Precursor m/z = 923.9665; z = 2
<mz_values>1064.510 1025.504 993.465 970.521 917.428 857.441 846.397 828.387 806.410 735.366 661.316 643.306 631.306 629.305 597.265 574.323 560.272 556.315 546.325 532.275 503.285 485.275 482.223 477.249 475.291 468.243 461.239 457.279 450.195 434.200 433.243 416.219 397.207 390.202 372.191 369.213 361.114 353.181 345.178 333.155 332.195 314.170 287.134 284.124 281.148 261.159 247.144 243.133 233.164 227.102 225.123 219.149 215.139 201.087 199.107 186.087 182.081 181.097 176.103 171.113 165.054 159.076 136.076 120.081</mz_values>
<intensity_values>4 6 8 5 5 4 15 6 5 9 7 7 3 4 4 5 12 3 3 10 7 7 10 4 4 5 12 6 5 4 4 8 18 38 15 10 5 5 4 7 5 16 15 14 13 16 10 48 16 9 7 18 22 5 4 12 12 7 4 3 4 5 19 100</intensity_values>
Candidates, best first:
1. ELFIAPEGLYTGQFVY | very high
Molecular formula: C90H127N17O25
Theoretical neutral mass: 1845.9189 Da
Error: -0.2 ppm
Intensity explained: 72%
Cleavages seen: 8 of 15
Protein's organism: Spodoptera frugiperda
Observed mass: 1845.918 Da
Peptide ends: one end was not made by the enzyme
Order taken from the database: E1-L2, P6-G8, Y10-F14
Fragment annotation:
  120.081 imm. F
  243.133 b2+
  390.202 b3+
  215.139 a2+
  136.076 imm. Y
  219.149 internal FV-CO
  397.207 internal PEGL
  261.159 internal LF
  233.164 internal LF-CO
  372.191 b3-H2O+
  287.134 internal TGQ
  284.124 internal PEG
  281.148 y2+
  182.081 y1+
  560.272 internal PEGLY
  186.087 internal GQ
  247.144 internal FV
  227.102 internal PE
  485.275 b4-H2O+
  661.316 internal PEGLYT
  225.123 b2-H2O+
  333.155 internal GQF
  503.285 b4+
  970.521 b9+
  574.323 b5+
  159.076 internal TG
  332.195 internal FIA
  450.195 internal YTGQ
  199.107 internal PE-CO
  434.200 internal TGQF
  475.291 a4+
  857.441 b8+
  546.325 a5+
  171.113 internal GL
  556.315 b5-H2O+

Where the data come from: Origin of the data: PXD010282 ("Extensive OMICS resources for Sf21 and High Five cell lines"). Organisms in this study: Spodoptera frugiperda and Trichoplusia ni. Sample details: strain: Sf21; material: cells; extract: tryptic peptides, high pH reversed-phase prefractionated; method: MaxQuant Andromeda peak list, HCD FTMS. The sample was digested using trypsin. Fragment m/z values are singly charged equivalents where a charge could be assigned, and as recorded otherwise.